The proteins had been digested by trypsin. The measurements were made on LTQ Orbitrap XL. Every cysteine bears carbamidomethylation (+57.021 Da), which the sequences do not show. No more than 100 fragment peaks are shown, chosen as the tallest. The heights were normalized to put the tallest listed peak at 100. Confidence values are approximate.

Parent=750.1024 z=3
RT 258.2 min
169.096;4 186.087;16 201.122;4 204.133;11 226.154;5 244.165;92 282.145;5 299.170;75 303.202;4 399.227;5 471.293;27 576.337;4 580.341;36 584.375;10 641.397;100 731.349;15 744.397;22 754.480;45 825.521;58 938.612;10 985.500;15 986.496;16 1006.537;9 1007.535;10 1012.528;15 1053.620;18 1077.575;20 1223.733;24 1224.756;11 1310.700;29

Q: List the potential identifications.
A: QGIPAISTGSLGLDIALGIGGLPK [almost certain, 99%]

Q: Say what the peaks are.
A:
* 169.096 = internal PA
* 186.087 = b2
* 201.122 = internal IS
* 226.154 = y2-H2O
* 244.165 = y2
* 282.145 = b3-NH3
* 299.170 = b3
* 471.293 = y5
* 580.341 = b6
* 584.375 = y6
* 641.397 = y7
* 754.480 = y8
* 825.521 = y9
* 938.612 = y10
* 1053.620 = y11
* 1223.733 = y13
* 1310.700 = b14

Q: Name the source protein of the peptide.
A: Protein RecA (recA, Q88ME4), residues 34 to 57.

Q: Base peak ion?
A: The annotation at m/z 641.397 is y7, which stands for the last 7 residues (GIGGLPK), charge 1+.